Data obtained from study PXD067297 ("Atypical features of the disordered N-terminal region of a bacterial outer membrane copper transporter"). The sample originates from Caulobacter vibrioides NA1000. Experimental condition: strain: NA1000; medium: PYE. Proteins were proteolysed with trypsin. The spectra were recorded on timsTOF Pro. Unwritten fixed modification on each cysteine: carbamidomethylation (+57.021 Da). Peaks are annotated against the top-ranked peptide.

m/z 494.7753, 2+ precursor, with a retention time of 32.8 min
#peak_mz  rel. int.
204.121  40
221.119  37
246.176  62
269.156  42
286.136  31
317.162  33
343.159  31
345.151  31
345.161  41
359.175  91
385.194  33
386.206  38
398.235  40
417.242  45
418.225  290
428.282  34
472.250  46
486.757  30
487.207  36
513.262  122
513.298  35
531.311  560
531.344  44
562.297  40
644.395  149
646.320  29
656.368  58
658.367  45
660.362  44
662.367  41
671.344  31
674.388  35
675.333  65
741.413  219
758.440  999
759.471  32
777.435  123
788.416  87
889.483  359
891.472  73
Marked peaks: 246.176 (y2), 286.136 (internal IGD), 317.162 (a3), 345.161 (b3), 359.175 (internal MNI), 418.225 (y4), 513.298 (y5-H2O), 531.311 (y5), 644.395 (y6), 741.413 (y7-NH3), 758.440 (y7), 889.483 (y8)
Interpretation: VMNIIGDVK - 99%
Calculated mass: 987.5423 Da
Error: -6.3 ppm
Share of listed intensity explained: 68%
Backbone bonds with an ion: 6 of 8
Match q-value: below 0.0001
Source protein: Ribose-phosphate pyrophosphokinase (prs, B8GZV1)
Protein's organism: Caulobacter vibrioides
Observed mass: 987.536 Da
Termini: one end was not made by the enzyme